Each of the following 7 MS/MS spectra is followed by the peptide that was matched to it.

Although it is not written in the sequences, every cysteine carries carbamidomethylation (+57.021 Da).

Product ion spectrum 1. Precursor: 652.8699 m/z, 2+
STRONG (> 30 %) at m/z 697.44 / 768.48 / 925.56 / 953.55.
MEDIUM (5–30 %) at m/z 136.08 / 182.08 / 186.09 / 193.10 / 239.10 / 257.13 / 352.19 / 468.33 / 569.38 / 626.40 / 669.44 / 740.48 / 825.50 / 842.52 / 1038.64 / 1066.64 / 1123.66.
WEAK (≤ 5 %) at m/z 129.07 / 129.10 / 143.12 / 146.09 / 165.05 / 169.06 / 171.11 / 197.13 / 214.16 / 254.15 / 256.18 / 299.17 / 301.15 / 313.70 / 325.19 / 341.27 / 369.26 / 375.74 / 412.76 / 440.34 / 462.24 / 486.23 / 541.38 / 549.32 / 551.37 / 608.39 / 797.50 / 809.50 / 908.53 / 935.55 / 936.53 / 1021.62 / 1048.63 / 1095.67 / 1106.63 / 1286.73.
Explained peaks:
| m/z | ion |
|---|---|
| 182.08 | y1 +Y |
| 239.10 | y2 +G |
| 352.19 | y3 +I |
| 256.18 | b2 +RV |
| 369.26 | b3 +L |
| 468.33 | b4 +V |
| 569.38 | b5 +T |
| 626.40 | b6 +G |
| 313.70 | b6(2+) |
| 697.44 | b7 +A |
| 768.48 | b8 +A |
| 825.50 | b9 +G |
| 953.55 | b10 +Q |
| 1066.64 | b11 +I |
| 1123.66 | b12 +G |
| 462.24 | y4-H2O |
| 551.37 | b5-H2O |
| 608.39 | b6-H2O |
| 375.74 | b8-H2O(2+) |
| 935.55 | b10-H2O |
| 936.53 | b10-NH3 |
| 1048.63 | b11-H2O |
| 1106.63 | b12-NH3 |
| 341.27 | a3 |
| 440.34 | a4 |
| 541.38 | a5 |
| 669.44 | a7 |
| 740.48 | a8 |
| 797.50 | a9 |
| 925.56 | a10 |
| 1038.64 | a11 |
| 1095.67 | a12 |
| 129.07 | internal-GA |
| 143.12 | internal-IG-CO |
| 171.11 | internal-IG |
| 186.09 | internal-GQ |
| 257.13 | internal-AGQ |
| 299.17 | internal-GQI |
| 301.15 | internal-TGAA |
| 136.08 | Imm-Y |
Peptide: RVLVTGAAGQIGY (99%)
Modified residues: none; Backbone bonds with an ion: 11 of 12; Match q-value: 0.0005; Taxon: Caenorhabditis elegans

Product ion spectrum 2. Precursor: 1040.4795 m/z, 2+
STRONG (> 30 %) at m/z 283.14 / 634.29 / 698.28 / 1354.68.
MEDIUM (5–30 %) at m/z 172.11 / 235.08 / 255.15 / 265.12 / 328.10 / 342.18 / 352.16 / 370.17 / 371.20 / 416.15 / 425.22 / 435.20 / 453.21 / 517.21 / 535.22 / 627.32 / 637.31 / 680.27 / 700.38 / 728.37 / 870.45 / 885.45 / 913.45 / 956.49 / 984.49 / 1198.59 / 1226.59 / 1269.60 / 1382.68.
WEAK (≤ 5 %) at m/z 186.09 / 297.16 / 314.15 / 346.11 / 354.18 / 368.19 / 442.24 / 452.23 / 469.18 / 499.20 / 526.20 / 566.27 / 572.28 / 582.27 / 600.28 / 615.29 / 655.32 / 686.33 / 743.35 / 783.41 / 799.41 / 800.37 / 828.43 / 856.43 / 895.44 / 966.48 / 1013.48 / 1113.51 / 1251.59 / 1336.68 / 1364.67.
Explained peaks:
| m/z | ion |
|---|---|
| 416.15 | y3 +SM[+15.9949]Y |
| 698.28 | y6 +PGQ |
| 655.32 | b10 |
| 783.41 | b11 +K |
| 870.45 | b12 +S |
| 984.49 | b14 +GG |
| 1269.60 | b19 |
| 1382.68 | b20 +I |
| 265.12 | y2-CH4SO |
| 526.20 | y4-H2O |
| 634.29 | y6-CH4SO |
| 680.27 | y6-H2O |
| 452.23 | b7-H2O |
| 566.27 | b9-H2O |
| 637.31 | b10-H2O |
| 966.48 | b14-H2O |
| 1251.59 | b19-H2O |
| 1364.67 | b20-H2O |
| 627.32 | a10 |
| 956.49 | a14 |
| 1354.68 | a20 |
| 186.09 | internal-GGA |
| 283.14 | internal-PGQ |
| 370.17 | internal-PGQS |
| 517.21 | internal-PGQSM[+15.9949] |
Peptide: GVGGGAAGGAKSGGGGGGGIPGQSM[+15.9949]Y (90%)
Modified residues: oxidation on M25; Backbone bonds with an ion: 7 of 25; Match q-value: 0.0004; Taxon: Caenorhabditis elegans

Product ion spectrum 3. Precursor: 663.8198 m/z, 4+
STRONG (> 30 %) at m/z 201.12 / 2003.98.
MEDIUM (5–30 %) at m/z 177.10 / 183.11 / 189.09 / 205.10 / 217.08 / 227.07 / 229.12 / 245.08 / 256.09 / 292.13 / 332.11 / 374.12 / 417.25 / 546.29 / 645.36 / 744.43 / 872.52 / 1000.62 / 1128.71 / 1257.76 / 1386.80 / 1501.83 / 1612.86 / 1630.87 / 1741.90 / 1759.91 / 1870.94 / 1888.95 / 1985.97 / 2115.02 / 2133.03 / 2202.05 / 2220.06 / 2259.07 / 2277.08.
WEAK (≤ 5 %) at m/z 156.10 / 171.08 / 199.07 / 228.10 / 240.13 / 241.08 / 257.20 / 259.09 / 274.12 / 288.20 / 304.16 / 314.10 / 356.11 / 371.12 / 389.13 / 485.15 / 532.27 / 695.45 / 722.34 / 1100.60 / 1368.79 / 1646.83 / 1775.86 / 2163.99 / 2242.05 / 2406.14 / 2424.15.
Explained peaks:
| m/z | ion |
|---|---|
| 288.20 | y2 +RL |
| 417.25 | y3 +E |
| 546.29 | y4 +E |
| 645.36 | y5 +V |
| 744.43 | y6 +V |
| 872.52 | y7 +K |
| 1000.62 | y8 +K |
| 1128.71 | y9 +K |
| 1257.76 | y10 +E |
| 1386.80 | y11 +E |
| 1501.83 | y12 +D |
| 1630.87 | y13 +E |
| 1759.91 | y14 +E |
| 1888.95 | y15 +E |
| 2003.98 | y16 +D |
| 2133.03 | y17 +E |
| 2220.06 | y18 +S |
| 2277.08 | y19 +G |
| 2424.15 | y20 +F |
| 229.12 | b2 +DL |
| 1368.79 | y11-H2O |
| 1612.86 | y13-H2O |
| 1741.90 | y14-H2O |
| 1870.94 | y15-H2O |
| 1985.97 | y16-H2O |
| 2115.02 | y17-H2O |
| 2202.05 | y18-H2O |
| 2259.07 | y19-H2O |
| 2406.14 | y20-H2O |
| 201.12 | a2 |
| 177.10 | internal-FG-CO |
| 189.09 | internal-SE-CO |
| 199.07 | internal-SE-H2O |
| 205.10 | internal-FG |
| 217.08 | internal-SE |
| 227.07 | internal-ED-H2O |
| 241.08 | internal-EE-H2O |
| 245.08 | internal-ED |
| 257.20 | internal-KK |
| 259.09 | internal-EE |
| 274.12 | internal-FGS-H2O |
| 292.13 | internal-FGS |
| 314.10 | internal-SED-H2O |
| 332.11 | internal-SED |
| 356.11 | internal-EDE-H2O |
| 374.12 | internal-EDE |
| 389.13 | internal-GSED |
Peptide: DLFGSEDEEEDEEKKKVVEERL (99%)
Modified residues: none; Backbone bonds with an ion: 19 of 21; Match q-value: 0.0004; Taxon: Caenorhabditis elegans

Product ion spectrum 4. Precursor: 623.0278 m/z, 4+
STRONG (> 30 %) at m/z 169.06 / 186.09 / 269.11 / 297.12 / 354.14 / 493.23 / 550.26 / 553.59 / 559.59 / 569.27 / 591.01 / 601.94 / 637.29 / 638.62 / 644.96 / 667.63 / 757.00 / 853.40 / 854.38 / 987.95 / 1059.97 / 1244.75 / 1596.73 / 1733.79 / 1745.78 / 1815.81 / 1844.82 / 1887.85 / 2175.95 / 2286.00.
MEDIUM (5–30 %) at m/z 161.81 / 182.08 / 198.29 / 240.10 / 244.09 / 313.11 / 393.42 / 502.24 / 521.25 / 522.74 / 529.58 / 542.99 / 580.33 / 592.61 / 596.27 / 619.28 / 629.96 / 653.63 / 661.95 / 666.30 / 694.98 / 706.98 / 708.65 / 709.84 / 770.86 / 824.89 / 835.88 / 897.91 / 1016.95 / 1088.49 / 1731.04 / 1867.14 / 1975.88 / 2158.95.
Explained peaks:
| m/z | ion |
|---|---|
| 182.08 | y1 +Y |
| 269.11 | y2 +S |
| 1887.85 | y19 |
| 629.96 | y19(3+) |
| 987.95 | y20(2+) +S |
| 1059.97 | y22(2+) +SG |
| 706.98 | y22(3+) |
| 2175.95 | y23 +G |
| 1088.49 | y23(2+) |
| 186.09 | b2 +GQ |
| 637.29 | b21(3+) |
| 2286.00 | y24-H2O |
| 169.06 | b2-NH3 |
| 297.12 | b3-NH3 |
| 354.14 | b4-NH3 |
Peptide: GQQGSGSGQSPSRGRHGSGSGHSSSY (90%)
Modified residues: none; Backbone bonds with an ion: 8 of 25; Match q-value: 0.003; Taxon: Homo sapiens

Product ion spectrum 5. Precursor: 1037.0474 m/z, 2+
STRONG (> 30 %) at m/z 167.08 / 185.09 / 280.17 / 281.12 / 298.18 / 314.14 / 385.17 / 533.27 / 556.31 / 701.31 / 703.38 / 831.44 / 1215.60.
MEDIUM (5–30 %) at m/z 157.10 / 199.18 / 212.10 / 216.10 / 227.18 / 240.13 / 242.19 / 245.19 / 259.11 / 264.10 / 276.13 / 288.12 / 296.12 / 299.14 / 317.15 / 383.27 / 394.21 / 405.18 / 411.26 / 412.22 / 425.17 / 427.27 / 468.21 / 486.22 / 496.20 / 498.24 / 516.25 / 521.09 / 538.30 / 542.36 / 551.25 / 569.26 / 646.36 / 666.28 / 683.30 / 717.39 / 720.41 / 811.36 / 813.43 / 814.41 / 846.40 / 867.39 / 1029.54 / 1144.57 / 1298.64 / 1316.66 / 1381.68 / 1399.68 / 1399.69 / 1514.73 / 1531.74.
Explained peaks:
| m/z | ion |
|---|---|
| 245.19 | y2 +IL |
| 542.36 | y5 +PSL |
| 427.27 | b4 |
| 556.31 | b5 +E |
| 703.38 | b6 +F |
| 831.44 | b7 +Q |
| 1029.54 | b9 +PT |
| 1144.57 | b10 +D |
| 1215.60 | b11 +A |
| 1316.66 | b12 +T |
| 1531.74 | b14 +TN |
| 227.18 | y2-H2O |
| 538.30 | b5-H2O |
| 813.43 | b7-H2O |
| 814.41 | b7-NH3 |
| 1298.64 | b12-H2O |
| 1399.69 | b13-H2O |
| 1514.73 | b14-NH3 |
| 280.17 | internal-PSL-H2O |
| 281.12 | internal-NPS-H2O |
| 288.12 | internal-TDA |
| 296.12 | internal-PTD-H2O |
| 298.18 | internal-PSL |
| 299.14 | internal-NPS |
| 314.14 | internal-PTD |
| 317.15 | internal-TTN |
| 385.17 | internal-PTDA |
| 405.18 | internal-EFQ |
| 411.26 | internal-PSLI |
| 412.22 | internal-NPSL |
| 486.22 | internal-PTDAT |
| 533.27 | internal-KEFQ |
Peptide: NAIKEFQPTDATTNPSLIL (99%)
Modified residues: none; Backbone bonds with an ion: 10 of 18; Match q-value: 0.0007; Taxon: Caenorhabditis elegans

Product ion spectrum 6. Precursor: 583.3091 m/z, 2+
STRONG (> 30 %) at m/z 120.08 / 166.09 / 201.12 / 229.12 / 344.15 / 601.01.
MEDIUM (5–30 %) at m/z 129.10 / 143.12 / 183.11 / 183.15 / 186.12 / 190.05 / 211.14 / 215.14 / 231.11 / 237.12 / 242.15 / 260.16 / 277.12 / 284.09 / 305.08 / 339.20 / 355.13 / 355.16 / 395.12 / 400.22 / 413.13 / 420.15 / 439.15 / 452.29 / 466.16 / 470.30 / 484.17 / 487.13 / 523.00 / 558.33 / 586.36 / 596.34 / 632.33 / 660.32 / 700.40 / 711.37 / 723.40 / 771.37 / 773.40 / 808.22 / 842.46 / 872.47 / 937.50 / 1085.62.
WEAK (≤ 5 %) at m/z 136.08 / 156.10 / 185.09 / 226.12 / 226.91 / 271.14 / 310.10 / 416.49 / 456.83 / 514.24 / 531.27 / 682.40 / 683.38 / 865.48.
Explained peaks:
| m/z | ion |
|---|---|
| 166.09 | y1 +F |
| 237.12 | y2 +A |
| 723.40 | y7 |
| 937.50 | y9 +DV |
| 229.12 | b2 +DL |
| 344.15 | b3 +D |
| 842.46 | b8 |
| 711.37 | b7-H2O |
| 201.12 | a2 |
| 186.12 | internal-GK |
| 215.14 | internal-TI |
| 400.22 | internal-DVGK |
| 120.08 | Imm-F |
Peptide: DLDVGKTISAF (90%)
Modified residues: none; Backbone bonds with an ion: 6 of 10; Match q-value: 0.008; Taxon: Caenorhabditis elegans

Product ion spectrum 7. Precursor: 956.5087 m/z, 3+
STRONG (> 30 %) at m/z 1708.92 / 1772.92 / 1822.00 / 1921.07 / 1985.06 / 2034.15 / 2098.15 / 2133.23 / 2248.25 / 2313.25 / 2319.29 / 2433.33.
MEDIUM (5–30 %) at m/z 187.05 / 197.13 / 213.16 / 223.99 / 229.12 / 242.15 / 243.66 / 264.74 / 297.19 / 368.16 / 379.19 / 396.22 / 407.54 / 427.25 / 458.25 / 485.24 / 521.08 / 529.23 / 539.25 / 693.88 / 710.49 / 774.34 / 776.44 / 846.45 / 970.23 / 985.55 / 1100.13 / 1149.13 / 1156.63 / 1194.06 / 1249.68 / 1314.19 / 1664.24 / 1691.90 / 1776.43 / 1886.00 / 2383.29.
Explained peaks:
| m/z | ion |
|---|---|
| 1772.92 | y16 |
| 1886.00 | y17 +I |
| 1985.06 | y18 +V |
| 2098.15 | y19 +I |
| 1156.63 | y21(2+) +DV |
| 2383.29 | y22 +A |
| 242.15 | b3 +AAV |
| 485.24 | b5 +EN |
| 1708.92 | y16-CH4SO |
| 1822.00 | y17-CH4SO |
| 1921.07 | y18-CH4SO |
| 2034.15 | y19-CH4SO |
| 2133.23 | y20-CH4SO |
| 2248.25 | y21-CH4SO |
| 2319.29 | y22-CH4SO |
| 2433.33 | y23-CH4SO |
| 539.25 | b6-NH3 |
| 427.25 | internal-DVIV |
Peptide: AAVENADVIVIPAGVPRKPGM[+15.9949]TRDDLF (90%)
Modified residues: oxidation on M21; Backbone bonds with an ion: 7 of 26; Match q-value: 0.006; Taxon: Caenorhabditis elegans

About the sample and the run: The sample was prepared from Caenorhabditis elegans. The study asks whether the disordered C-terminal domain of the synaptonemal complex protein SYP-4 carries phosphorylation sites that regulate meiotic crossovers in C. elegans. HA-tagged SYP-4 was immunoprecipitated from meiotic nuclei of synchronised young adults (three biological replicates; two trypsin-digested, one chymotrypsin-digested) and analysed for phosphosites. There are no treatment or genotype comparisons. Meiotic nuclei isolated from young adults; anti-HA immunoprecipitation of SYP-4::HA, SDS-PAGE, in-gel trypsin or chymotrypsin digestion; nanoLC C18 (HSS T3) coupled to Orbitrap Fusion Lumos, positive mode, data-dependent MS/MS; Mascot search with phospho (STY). Proteins were digested with chymotrypsin.